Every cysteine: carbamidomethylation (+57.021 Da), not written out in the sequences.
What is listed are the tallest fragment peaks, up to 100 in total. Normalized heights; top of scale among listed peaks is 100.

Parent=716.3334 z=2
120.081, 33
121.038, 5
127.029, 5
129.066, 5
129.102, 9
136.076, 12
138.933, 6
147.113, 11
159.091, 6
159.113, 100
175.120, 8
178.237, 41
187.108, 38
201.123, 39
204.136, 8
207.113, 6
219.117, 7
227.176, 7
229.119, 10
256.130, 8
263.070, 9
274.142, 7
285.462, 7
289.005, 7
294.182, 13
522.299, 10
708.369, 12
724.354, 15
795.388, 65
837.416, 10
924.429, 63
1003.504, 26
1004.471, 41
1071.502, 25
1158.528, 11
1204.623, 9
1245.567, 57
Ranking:
* SVSSFEASDIDFK	0.99
Modified residues: none
Explained intensity: 68%
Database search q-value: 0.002
Organism: Trichoplusia ni
Peptide ends: one end was not made by the enzyme
Residues the ladder does not order: S1-V2, S8-D9, I10-D11
Annotated peaks: y1 147.113; y2 294.182; y4 522.299; y6 724.354; y7 795.388; y8 924.429; y9 1071.502; y10 1158.528; y11 1245.567; b2 187.108; b3 274.142; y1-H2O 129.102; b3-H2O 256.130; a2 159.113; internal-DI-CO 201.123; internal-DI 229.119; F immonium 120.081

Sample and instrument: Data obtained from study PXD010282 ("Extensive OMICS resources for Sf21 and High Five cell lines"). Species in the dataset: Spodoptera frugiperda and Trichoplusia ni. Conditions of this sample: strain: High Five; material: cells; extract: tryptic peptides, high pH reversed-phase prefractionated; method: MaxQuant Andromeda peak list, HCD FTMS. Protein cleavage by trypsin. Fragment m/z values are singly charged equivalents where a charge could be assigned, and as recorded otherwise.